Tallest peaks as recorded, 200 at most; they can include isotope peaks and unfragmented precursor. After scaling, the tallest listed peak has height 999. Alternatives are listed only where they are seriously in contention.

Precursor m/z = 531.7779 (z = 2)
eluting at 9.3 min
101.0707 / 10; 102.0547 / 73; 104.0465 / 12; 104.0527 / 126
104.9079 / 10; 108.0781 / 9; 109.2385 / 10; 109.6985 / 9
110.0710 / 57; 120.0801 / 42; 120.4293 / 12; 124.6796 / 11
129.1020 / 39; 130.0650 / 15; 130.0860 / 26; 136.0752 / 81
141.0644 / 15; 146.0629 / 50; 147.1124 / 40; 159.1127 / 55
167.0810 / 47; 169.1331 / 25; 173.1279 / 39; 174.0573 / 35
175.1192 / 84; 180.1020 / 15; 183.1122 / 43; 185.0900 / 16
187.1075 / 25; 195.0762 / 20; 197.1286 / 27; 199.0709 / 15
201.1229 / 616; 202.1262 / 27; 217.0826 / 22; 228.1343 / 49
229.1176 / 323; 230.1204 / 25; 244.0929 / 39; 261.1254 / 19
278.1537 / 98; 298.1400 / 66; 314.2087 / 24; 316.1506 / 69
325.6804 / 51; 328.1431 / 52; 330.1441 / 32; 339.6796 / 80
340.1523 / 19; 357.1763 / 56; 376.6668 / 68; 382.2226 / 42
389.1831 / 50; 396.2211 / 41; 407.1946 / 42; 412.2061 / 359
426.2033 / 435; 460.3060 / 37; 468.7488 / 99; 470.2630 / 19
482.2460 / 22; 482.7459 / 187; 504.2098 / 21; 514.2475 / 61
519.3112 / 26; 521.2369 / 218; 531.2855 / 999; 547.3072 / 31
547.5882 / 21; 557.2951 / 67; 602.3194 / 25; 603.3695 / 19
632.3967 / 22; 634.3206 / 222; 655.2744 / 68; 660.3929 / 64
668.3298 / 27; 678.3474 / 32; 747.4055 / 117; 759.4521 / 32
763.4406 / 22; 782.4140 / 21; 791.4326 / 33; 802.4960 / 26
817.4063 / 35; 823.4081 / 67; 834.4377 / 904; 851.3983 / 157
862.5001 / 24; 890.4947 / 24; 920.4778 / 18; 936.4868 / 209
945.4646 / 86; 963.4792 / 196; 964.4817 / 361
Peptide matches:
1. VESLLNEMK: 99%
Mods: none
Theoretical neutral mass: 1061.5427 Da
Precursor mass error: -1.4 ppm
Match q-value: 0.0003
Neutral mass: 1061.541 Da
Matched peaks: 834.4377 y(7), 201.1229 a(2), 229.1176 b(2), 634.3206 y(5), 521.2369 y(4), 963.4792 y(8), 104.0527 M immonium, 747.4055 y(6), 278.1537 y(2), 945.4646 y(8)-H2O, 102.0547 E immonium, 316.1506 b(3), 298.1400 b(3)-H2O, 357.1763 internal LNE, 389.1831 y(3)-H2O, 228.1343 internal LN, 407.1946 y(3), 147.1124 y(1), 129.1020 y(1)-H2O, 244.0929 internal NE, 817.4063 y(7)-NH3, 202.1262 a(2) M+1, 130.0860 y(1)-NH3, 230.1204 b(2) M+1, 314.2087 internal SLL, 482.2460 y(8)++, 217.0826 internal ES, 504.2098 y(4)-NH3, 470.2630 internal LLNE, 261.1254 y(4)++, 199.0709 internal ES-H2O

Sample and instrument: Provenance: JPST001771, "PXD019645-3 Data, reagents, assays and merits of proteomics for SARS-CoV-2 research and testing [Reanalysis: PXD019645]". Conditions of this sample: material: cells. Proteins were subjected to digestion with trypsin. Acquired on Orbitrap Fusion Lumos.